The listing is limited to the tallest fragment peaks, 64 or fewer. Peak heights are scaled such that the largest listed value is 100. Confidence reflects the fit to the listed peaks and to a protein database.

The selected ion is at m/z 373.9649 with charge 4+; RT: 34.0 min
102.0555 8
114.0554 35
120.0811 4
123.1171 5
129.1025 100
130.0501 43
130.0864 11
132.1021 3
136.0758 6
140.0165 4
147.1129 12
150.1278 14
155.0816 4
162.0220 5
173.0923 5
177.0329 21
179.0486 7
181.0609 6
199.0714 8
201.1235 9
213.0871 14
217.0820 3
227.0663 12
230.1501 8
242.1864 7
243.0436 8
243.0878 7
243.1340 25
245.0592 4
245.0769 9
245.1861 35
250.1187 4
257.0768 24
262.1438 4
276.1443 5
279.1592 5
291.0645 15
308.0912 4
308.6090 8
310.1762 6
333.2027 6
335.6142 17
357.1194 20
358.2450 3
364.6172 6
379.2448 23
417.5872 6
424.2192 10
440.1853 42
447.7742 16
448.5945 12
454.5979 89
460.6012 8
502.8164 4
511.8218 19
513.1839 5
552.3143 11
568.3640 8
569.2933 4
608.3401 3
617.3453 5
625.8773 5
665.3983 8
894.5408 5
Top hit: (ac)-AEDIKTKIKNYK (prob. 0.99)
Theoretical neutral mass: 1491.8297 Da; Error: +0.5 ppm; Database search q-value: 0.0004; Neutral mass: 1491.830 Da; Order taken from the database: T6-K7
Peak assignments: y1-H2O 129.10; b1 114.06; y9+++ 379.24; y8++ 511.82; y7++ 447.77; y1 147.11; y1-NH3 130.09; y4 552.31; y3 424.22; Imm-E 102.06; y5 665.40; y11+++ 460.60; y9++ 568.36; Imm-Y 136.08; y10+++ 417.59; y5++ 333.20; y2 310.18; y7 894.54; y10++ 625.88; y8-H2O++ 502.82; KTK internal 358.25

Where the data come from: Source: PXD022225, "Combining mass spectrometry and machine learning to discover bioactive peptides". Sampled organism(s): Mus musculus. Digestion: none; peptides measured without protease treatment. Tandem mass spectra were obtained by HCD.